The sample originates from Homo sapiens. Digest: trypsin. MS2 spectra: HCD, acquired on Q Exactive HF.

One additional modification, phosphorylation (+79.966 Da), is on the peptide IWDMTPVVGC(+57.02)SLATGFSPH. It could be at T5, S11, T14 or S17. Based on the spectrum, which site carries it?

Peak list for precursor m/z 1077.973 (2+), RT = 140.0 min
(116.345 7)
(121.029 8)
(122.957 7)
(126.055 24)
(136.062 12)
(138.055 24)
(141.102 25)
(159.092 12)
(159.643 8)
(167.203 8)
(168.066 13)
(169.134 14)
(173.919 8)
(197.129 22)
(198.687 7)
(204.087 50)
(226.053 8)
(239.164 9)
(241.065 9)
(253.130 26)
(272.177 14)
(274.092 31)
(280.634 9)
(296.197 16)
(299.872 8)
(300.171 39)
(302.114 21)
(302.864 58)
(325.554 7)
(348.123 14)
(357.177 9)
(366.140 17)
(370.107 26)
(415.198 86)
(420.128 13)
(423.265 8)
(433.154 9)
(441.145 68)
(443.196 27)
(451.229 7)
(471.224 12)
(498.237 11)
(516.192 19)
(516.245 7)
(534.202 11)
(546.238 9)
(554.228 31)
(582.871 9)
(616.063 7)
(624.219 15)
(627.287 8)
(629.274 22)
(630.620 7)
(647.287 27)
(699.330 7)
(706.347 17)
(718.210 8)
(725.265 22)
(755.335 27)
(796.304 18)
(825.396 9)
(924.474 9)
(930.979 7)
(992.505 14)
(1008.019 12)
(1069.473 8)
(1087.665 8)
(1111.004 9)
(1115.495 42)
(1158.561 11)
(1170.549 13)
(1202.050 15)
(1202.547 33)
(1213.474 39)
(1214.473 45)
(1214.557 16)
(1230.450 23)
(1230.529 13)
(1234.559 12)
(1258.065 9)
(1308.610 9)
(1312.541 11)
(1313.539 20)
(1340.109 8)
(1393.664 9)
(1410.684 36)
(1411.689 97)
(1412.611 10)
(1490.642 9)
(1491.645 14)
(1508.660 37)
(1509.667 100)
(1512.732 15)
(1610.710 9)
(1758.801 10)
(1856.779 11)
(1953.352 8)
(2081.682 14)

A modification at S17 accounts for y(3) at 420.128 and y(5) at 624.219, whereas one at T14 does not. A fit to y(5) at 624.219, y(6) at 725.265 and y(7) at 796.304 is obtained with S17 and not with S11. The fragment evidence, b(5) at 647.287, y(11) at 1213.474 and y(14) at 1508.660, agrees with S17 but not with T5. The site is S17, and the peptide is written IWDMTPVVGC(+57.02)SLATGFS(+79.97)PH.

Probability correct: 99%
Fragment annotation: 415.20 b(3), 1214.47 y(11) iso1, 1115.50 y(11)-H3PO4, 300.17 b(2), 1213.47 y(11), 1508.66 y(14), 1410.68 y(14)-H3PO4, 647.29 b(5), 253.13 y(2), 629.27 b(5)-H2O, 725.27 y(6), 796.30 y(7), 1214.56 y(12)-H3PO4, 296.20 internal PVV, 624.22 y(5), 348.12 internal DMT, 272.18 a(2), 1491.65 y(14)-H2O iso1, 420.13 y(3), 159.09 Imm-W, 534.20 internal WDMT, 1312.54 y(12), 924.47 b(8)-H2O, 1490.64 y(14)-H2O, 546.24 b(4), 433.15 internal WDM, 825.40 b(7)-H2O, 627.29 y(6)-H3PO4